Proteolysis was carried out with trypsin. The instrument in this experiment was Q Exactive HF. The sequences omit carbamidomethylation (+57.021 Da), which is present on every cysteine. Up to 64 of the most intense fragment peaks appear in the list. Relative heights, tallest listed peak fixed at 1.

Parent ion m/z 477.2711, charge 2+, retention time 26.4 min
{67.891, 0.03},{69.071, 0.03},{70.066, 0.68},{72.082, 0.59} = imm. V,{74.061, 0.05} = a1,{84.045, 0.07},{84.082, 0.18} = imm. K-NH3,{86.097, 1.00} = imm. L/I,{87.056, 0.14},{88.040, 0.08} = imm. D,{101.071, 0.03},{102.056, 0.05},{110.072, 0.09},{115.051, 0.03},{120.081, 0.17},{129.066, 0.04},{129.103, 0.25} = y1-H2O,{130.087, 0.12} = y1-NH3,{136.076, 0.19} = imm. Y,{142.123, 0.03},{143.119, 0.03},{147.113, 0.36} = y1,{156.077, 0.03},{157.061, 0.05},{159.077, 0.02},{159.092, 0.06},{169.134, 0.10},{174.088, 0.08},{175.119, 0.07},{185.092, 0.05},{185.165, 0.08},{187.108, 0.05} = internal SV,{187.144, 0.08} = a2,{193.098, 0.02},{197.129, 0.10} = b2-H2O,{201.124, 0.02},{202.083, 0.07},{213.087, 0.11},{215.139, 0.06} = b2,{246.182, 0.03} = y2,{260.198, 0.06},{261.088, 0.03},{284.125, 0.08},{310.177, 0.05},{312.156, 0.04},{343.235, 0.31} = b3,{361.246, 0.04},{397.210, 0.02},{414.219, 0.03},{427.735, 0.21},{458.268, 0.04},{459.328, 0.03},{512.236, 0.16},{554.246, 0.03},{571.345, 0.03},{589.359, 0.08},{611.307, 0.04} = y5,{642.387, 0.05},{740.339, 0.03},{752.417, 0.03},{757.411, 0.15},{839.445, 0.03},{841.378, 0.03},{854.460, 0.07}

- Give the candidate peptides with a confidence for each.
  TIKDYSVK
Probability: 95%
Runners-up: none

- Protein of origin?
  F-actin monooxygenase (HERILL_LOCUS7904, A0A7R8UQA3, Hermetia illucens), residues 590 to 597.

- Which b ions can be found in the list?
  b2 and b3.

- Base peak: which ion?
  The peak at m/z 86.097 comes from imm. L/I, that is, the immonium ion of leucine or isoleucine.

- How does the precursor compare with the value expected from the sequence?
  Theoretical m/z 477.2687; mass error +4.9 ppm.